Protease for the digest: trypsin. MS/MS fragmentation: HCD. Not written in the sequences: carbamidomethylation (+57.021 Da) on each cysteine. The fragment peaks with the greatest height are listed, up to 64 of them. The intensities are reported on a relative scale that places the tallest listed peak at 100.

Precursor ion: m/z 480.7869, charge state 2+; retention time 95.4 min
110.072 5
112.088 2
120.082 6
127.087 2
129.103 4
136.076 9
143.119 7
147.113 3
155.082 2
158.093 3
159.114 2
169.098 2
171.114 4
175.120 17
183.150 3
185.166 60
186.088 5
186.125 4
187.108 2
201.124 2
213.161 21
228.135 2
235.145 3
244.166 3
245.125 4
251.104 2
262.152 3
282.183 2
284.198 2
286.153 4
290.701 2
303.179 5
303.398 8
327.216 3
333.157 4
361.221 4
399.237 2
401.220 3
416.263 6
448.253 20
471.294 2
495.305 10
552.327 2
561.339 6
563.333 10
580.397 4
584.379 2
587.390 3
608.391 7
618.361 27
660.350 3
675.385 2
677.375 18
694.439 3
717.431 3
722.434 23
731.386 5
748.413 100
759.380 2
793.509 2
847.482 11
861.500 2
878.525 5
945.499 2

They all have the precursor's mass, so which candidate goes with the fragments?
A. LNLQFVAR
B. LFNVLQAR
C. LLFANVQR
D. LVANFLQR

D. Tally of matched b and y ions: 3 for A, 2 for B, 3 for C and 9 for D.

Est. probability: 0.99
Fragment ions: y1 (175.12); y2 (303.18); y3 (416.26); y4 (563.33); y5 (677.38); y6 (748.41); y7 (847.48); b2 (213.16); b3 (284.20); y1-NH3 (158.09); y2-NH3 (286.15); y3-NH3 (399.24); y5-NH3 (660.35); y6-NH3 (731.39); a2 (185.17); internal VA-CO (143.12); internal VA (171.11); internal AN (186.09); internal ANF (333.16); imm R-NH3 (112.09); imm F (120.08)